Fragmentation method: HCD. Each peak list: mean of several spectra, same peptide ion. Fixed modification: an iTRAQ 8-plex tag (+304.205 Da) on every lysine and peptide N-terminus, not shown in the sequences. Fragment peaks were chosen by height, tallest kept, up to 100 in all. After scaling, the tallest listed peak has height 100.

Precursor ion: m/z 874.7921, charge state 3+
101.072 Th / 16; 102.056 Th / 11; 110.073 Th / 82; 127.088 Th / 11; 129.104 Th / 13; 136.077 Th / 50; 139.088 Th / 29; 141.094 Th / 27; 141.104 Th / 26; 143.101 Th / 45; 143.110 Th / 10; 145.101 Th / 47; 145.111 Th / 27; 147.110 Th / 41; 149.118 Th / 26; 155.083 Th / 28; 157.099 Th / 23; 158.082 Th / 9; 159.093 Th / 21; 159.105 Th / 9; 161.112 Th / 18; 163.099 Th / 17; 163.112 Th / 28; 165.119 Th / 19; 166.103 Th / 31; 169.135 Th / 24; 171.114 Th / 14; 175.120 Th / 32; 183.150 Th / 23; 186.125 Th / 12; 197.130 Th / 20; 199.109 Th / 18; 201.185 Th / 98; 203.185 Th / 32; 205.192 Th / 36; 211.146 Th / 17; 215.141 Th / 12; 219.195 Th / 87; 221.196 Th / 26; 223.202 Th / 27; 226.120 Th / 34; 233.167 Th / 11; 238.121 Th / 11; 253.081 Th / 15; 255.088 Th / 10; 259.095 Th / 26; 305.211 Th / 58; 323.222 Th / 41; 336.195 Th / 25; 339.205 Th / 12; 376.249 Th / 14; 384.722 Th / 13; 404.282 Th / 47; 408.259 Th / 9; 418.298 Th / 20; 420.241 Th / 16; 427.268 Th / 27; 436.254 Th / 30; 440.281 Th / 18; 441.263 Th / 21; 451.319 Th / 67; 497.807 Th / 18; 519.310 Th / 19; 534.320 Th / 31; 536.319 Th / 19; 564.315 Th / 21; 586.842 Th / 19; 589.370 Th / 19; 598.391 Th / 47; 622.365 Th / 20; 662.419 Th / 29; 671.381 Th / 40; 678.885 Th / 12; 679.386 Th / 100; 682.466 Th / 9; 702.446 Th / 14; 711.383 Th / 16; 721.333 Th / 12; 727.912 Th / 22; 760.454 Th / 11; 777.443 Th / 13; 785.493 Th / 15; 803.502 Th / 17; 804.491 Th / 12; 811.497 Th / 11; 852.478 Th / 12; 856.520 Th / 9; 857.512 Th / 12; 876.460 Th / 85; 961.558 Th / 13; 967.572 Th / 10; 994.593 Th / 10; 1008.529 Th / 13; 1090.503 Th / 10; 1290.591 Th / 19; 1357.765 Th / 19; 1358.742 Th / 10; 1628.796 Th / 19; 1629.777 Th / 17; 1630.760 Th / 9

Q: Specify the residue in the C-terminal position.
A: Arginine, symbol R.

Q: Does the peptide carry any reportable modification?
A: No reportable modification.

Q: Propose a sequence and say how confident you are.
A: TQHPLLPGAIAEFNQYEFSR (99%)

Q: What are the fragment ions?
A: 175.120 [y(1)+], 1090.503 [y(8)+], 1290.591 [y(10)+], 1628.796 [y(14)+], 534.320 [b(2)+], 671.381 [b(3)+], 336.195 [b(3)++], 384.722 [b(4)++], 441.263 [b(5)++], 994.593 [b(6)+], 497.807 [b(6)++], 101.072 [imm Q], 102.056 [imm E], 110.073 [imm H], 136.077 [imm Y], 305.211 [tag ion], 1629.777 [y(14)+ iso1], 1630.760 [y(14)+ iso2]

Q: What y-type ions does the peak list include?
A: y1, y8, y10 and y14.

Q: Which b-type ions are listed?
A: b2, b3, b4, b5 and b6.

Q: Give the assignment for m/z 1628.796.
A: The m/z 1628.796 peak is y(14)+, meaning the last 14 residues (PGAIAEFNQYEFSR), charge 1+.